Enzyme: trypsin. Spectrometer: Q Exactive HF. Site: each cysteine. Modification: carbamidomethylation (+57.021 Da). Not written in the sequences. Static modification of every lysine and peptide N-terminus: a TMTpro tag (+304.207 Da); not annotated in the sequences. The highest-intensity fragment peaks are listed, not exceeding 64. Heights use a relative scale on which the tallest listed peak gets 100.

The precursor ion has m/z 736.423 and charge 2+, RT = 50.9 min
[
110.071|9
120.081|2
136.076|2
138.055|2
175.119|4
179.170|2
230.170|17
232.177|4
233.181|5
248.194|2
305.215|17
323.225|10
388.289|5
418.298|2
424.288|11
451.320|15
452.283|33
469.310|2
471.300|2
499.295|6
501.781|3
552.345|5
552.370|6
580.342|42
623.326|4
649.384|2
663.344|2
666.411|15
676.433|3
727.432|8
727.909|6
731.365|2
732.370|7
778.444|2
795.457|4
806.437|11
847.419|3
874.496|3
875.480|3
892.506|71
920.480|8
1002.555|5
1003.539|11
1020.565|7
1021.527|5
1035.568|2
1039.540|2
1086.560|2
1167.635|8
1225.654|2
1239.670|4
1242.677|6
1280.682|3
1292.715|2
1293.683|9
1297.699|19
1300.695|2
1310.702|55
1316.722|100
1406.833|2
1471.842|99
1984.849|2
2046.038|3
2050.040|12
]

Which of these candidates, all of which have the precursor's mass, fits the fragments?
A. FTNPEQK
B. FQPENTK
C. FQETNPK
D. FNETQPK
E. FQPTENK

The peptide is FQPENTK (B). Per candidate, the matched b and y ions number 4 for A, 11 for B, 6 for C, 5 for D and 8 for E.

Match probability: 0.99
Annotation: p 1471.84; y(5) 892.51; b(2) 580.34; b(1) 452.28; tag ion 305.22; y(1) 451.32; y(3) 666.41; a(1) 424.29; y(6)-17 1003.54; b(4) 806.44; b(5) 920.48; y(6) 1020.57; y(2) 552.37; p-17^2 727.91; a(2) 552.35; y(6)-18 1002.56; b(6) 1021.53; y(4) 795.46; y(5)-17 875.48; y(6)-18^2 501.78; y(5)-18 874.50; a(4) 778.44; imm(F) 120.08; y(3)-17 649.38